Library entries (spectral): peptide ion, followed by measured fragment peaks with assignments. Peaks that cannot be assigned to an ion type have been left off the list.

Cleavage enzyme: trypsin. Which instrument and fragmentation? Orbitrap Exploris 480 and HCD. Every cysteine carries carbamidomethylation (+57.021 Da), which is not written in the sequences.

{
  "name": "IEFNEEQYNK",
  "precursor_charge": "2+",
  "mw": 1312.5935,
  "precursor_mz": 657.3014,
  "peak_list": [[102.05, 106, "Imm-E"], [120.08, 415, "Imm-F"], [129.10, 775, "y1-H2O"], [130.09, 230, "y1-NH3"], [136.08, 332, "Imm-Y"], [147.11, 512, "y1"], [215.14, 999, "a2"], [243.13, 889, "b2"], [244.13, 139, "y2-NH3"], [261.15, 159, "y2"], [424.22, 196, "y3"], [552.28, 138, "y4"], [681.32, 247, "y5"], [810.36, 217, "y6"], [924.40, 375, "y7"], [1054.44, 111, "y8-NH3"], [1071.47, 816, "y8"], [1200.51, 253, "y9"]]
}
Probability: 99%

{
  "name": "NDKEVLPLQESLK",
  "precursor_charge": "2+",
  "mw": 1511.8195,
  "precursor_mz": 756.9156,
  "peak_list": [[102.05, 124, "Imm-E"], [129.10, 610, "y1-H2O"], [147.11, 109, "y1"], [487.21, 280, "b4"], [586.28, 228, "b5"], [642.38, 196, "y11++"], [699.37, 247, "b6"], [748.41, 178, "precursor-NH3++"], [814.47, 999, "y7"], [927.55, 532, "y8"], [1155.66, 400, "y10"]]
}
Probability: 99%

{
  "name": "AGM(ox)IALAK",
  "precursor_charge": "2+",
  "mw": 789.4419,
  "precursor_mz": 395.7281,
  "peak_list": [[101.07, 102, "a2"], [129.07, 193, "b2"], [129.10, 501, "y1-H2O"], [130.09, 257, "y1-NH3"], [147.11, 478, "y1"], [201.12, 999, "y2-NH3"], [218.15, 210, "y2"], [276.10, 209, "b3"], [331.23, 108, "y3"], [363.73, 292, "precursor-CH4SO++"], [402.27, 285, "y4"], [515.35, 397, "y5"], [655.41, 100, "y7-CH4SO"], [662.39, 141, "y6"], [719.41, 227, "y7"]]
}
Probability: 99%